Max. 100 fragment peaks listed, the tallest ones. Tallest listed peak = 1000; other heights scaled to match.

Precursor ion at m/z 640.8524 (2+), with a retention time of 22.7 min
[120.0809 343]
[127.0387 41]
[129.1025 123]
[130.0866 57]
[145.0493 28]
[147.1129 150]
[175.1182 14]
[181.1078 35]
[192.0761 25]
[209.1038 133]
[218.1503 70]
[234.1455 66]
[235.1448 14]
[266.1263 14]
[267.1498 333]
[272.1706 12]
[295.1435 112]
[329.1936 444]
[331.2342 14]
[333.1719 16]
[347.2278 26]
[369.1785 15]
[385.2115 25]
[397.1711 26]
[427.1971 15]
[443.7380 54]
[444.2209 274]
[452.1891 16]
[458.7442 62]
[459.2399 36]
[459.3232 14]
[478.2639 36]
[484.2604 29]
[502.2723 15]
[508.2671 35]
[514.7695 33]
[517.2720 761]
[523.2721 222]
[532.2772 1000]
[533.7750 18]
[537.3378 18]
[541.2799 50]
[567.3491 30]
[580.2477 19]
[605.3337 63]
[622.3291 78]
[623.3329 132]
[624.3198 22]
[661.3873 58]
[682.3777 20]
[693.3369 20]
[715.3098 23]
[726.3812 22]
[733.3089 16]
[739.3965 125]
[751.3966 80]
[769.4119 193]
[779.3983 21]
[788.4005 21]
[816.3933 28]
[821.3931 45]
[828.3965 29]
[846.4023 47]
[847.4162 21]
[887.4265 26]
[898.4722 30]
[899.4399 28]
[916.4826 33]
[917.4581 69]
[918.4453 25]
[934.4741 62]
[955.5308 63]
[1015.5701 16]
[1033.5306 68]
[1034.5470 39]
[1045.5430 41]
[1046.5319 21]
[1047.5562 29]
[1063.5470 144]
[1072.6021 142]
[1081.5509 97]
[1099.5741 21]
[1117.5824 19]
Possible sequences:
  AHGGEQIQIISK (confidence 99%)
Formula: C55H93N17O18
Calculated mass: 1279.6884 Da
Error: +1.4 ppm
Intensity explained: 16%
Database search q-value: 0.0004
Residues whose order the peaks leave open: G4-E5
Fragment ions:
  129.1025 y1-18
  130.0866 y1-17
  147.1129 y1
  181.1078 a2
  209.1038 b2
  234.1455 y2
  266.1263 b3
  347.2278 y3
  452.1891 b5
  580.2477 b6
  605.3337 y11(2+)
  693.3369 b7
  821.3931 b8
  917.4581 b9-17
  934.4741 b9
  1015.5701 y9
  1047.5562 b10
  1072.6021 y10

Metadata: For digestion, trypsin was used. Fragmentation by HCD; spectra measured on LTQ Orbitrap Elite.